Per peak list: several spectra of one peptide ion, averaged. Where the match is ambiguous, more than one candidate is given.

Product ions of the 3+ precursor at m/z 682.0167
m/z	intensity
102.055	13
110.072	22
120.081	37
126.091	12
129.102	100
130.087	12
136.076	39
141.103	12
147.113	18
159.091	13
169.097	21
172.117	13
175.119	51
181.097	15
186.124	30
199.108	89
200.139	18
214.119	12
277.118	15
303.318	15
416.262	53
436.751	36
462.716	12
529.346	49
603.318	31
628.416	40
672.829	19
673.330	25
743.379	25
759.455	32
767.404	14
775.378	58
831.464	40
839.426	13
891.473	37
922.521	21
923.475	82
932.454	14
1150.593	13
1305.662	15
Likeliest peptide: PTPAKPM[+15.9949]GPNDYMVIGLAR, 0.99
Calculated monoisotopic mass: 2043.0282 Da; From protein: PTS system mannose-specific EIIAB component (manX, P69797); Position in protein: 150-168; Species: Escherichia coli; Order not shown by the fragments: P1-T2, P3-A4, P6-M7, G8-D11, G16-A18
Labelled peaks: 175.119 = y1, 416.262 = y4, 529.346 = y5, 628.416 = y6, 759.455 = y7, 922.521 = y8, 1305.662 = y12, 775.378 = y14^2, 839.426 = y15^2, 923.475 = y17^2, 199.108 = b2, 743.379 = y14-CH4SO^2, 891.473 = y17-CH4SO^2, 181.097 = b2-H2O, 141.103 = PA-CO internal, 169.097 = PA internal, 200.139 = AK internal, 136.076 = immonium Y

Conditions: Source organism: Escherichia coli. These are HCD spectra.